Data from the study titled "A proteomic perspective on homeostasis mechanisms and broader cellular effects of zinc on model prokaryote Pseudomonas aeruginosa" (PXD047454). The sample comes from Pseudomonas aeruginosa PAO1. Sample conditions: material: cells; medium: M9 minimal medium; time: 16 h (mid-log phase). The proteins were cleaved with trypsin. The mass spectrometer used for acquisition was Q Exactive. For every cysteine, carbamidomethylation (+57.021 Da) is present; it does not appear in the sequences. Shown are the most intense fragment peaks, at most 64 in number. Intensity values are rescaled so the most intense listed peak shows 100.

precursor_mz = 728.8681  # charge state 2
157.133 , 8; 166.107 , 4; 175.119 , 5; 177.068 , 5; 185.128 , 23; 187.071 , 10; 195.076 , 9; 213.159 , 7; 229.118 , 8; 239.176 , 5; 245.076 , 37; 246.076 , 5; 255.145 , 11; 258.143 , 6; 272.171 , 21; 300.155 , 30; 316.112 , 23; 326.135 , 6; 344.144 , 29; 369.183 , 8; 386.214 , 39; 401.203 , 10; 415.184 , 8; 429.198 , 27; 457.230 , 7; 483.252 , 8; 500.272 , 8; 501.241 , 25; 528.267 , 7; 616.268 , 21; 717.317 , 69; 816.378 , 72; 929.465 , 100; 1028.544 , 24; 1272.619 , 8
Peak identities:
mz,ion
157.133,a2
175.119,y1
185.128,b2
187.071,int. AD
213.159,int. VL
229.118,int. EV
245.076,int. DE
255.145,y2-NH3
272.171,y2
300.155,b3
316.112,int. ADE
326.135,int. DEV-H2O
344.144,int. DEV
369.183,y3-NH3
386.214,y3
401.203,a4
415.184,int. ADEV
429.198,b4
457.230,int. DEVL
500.272,a5
501.241,y4
528.267,b5
616.268,y5
717.317,y6
816.378,y7
929.465,y8
1028.544,y9
1272.619,y11
Best hit: LADEVLVTDDNPR (0.99)
PTMs: none
Theoretical neutral mass: 1455.7205 Da
Intensity explained: 94%
Cleavages seen: 11 of 12
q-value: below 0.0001
Protein: UDP-N-acetylmuramoyl-L-alanyl-D-glutamate--2,6-diaminopimelate ligase (murE, Q59650)
Position in protein: 393-405
Neutral mass: 1455.722 Da
Residues whose order the peaks leave open: L1-A2